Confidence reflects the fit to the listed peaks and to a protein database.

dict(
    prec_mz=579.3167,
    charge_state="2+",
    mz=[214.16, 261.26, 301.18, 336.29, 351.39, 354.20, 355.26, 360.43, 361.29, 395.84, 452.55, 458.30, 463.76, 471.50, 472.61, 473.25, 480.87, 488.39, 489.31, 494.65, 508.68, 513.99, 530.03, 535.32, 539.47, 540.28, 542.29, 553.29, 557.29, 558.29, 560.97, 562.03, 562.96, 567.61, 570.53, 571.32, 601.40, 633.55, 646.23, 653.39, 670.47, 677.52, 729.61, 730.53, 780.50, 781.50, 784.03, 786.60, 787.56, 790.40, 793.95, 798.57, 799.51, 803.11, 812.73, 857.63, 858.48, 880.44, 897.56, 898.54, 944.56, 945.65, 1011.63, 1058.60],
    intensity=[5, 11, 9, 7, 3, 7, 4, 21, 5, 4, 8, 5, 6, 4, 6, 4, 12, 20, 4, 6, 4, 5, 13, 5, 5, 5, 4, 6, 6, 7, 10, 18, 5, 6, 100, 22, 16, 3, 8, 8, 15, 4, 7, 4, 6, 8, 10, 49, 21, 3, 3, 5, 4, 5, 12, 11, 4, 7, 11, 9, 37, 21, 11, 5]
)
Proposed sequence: VNSAGQIQVNK (99%)
PTMs: none; Molecular formula: C48H84N16O17; Theoretical neutral mass: 1156.6200 Da; Error: -1.0 ppm; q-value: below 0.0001; Measured neutral mass: 1156.619 Da
Assignments: 214.16: b2+ | 261.26: y2+ | 301.18: b3+ | 354.20: b4-H2O+ | 360.43: y3+ | 361.29: y3+ M+1 | 488.39: y4+ | 489.31: y4+ M+1 | 530.03: y10++ | 540.28: b6-NH3+ | 557.29: b6+ | 570.53: prec-H2O++ | 601.40: y5+ | 653.39: b7-NH3+ | 670.47: b7+ | 729.61: y6+ | 730.53: y6+ M+1 | 780.50: b8-H2O+ | 781.50: b8-NH3+ | 786.60: y7+ | 787.56: y7+ M+1 | 798.57: b8+ | 857.63: y8+ | 858.48: y8+ M+1 | 897.56: b9+ | 944.56: y9+ | 945.65: y9+ M+1 | 1011.63: b10+ | 1058.60: y10+

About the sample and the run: Organisms in this study: Bathymodiolus thermophilus and Bathymodiolus azoricus. Conditions of this sample: material: gill tissue. Cleavage enzyme: trypsin. Fragment tolerance: 0.5 m/z.